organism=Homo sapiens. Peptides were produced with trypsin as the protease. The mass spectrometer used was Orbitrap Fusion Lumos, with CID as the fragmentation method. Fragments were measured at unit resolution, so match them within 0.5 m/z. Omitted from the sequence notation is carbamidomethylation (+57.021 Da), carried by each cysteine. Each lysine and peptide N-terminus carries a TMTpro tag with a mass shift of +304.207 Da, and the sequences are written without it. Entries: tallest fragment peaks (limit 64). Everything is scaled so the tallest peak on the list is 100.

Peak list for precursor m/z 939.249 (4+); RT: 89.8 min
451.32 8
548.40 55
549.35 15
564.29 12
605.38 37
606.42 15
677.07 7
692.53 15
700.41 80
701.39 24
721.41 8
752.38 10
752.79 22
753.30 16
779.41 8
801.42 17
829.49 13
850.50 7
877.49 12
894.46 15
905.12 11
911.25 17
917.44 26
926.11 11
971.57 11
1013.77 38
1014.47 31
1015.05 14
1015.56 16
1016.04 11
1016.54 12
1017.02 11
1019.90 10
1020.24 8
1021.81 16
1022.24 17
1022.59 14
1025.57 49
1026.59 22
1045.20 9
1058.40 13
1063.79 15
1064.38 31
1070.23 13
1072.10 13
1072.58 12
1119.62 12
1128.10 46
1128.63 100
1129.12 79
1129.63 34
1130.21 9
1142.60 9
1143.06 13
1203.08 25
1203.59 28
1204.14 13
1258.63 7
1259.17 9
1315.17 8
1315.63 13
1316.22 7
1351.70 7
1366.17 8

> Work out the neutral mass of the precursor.
With 1.00728 as the proton mass, (m/z − 1.00728) × 4 = 3752.967 Da.

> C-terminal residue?
K = lysine.

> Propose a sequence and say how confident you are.
AKCELSSSVQTDINLPYLTMDSSGPK
ID confidence: 99%
Close rivals: none found

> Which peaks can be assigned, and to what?
y1 at 451.32, y2 at 548.40, y3 at 605.38, y4 at 692.53, y5 at 779.41, y6 at 894.46, y7 at 1025.57, y18++ at 1142.60, b13++ at 1014.47, b15++ at 1128.10, b17++ at 1258.63, b18++ at 1315.17, y6-NH3 at 877.49, y2 isotope at 549.35, y3 isotope at 606.42, y7 isotope at 1026.59

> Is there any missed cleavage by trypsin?
1, after K2.

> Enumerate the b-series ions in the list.
b13, b15, b17 and b18.